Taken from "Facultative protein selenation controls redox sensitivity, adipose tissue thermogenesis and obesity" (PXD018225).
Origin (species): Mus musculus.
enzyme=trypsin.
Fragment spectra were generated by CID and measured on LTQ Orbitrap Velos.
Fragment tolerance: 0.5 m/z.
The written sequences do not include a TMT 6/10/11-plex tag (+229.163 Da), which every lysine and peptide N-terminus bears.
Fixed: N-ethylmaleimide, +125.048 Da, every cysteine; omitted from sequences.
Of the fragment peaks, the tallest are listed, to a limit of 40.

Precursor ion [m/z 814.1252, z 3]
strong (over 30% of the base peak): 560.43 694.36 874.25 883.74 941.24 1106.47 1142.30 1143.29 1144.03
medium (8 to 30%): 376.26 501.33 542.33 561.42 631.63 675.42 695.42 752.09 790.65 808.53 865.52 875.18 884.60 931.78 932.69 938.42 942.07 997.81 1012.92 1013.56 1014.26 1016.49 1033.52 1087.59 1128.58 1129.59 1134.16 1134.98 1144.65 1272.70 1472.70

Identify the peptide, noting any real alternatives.
WYDLMIQNKDDLAK
Confidence in the match: high, 99%
Other contenders: n/a

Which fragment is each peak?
[(376.26, "y1"), (560.43, "y3"), (675.42, "y4"), (790.65, "y5"), (631.63, "y7 2+"), (752.09, "y9 2+"), (874.25, "y11 2+"), (931.78, "y12 2+"), (1012.92, "y13 2+"), (694.36, "b3"), (938.42, "b5"), (883.74, "b10 2+"), (941.24, "b11 2+"), (997.81, "b12 2+"), (542.33, "y3-H2O"), (1033.52, "b6-H2O or b13 2+"), (561.42, "y3 iso1")]

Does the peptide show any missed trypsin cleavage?
Cleavage was missed after K9, for a total of 1.

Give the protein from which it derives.
Succinate-semialdehyde dehydrogenase, mitochondrial (Aldh5a1, Q8BWF0), residues 115 to 128.

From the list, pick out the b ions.
b3, b5, b10, b11 and b12.

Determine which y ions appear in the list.
y1, y3, y4, y5, y7, y9, y11, y12 and y13.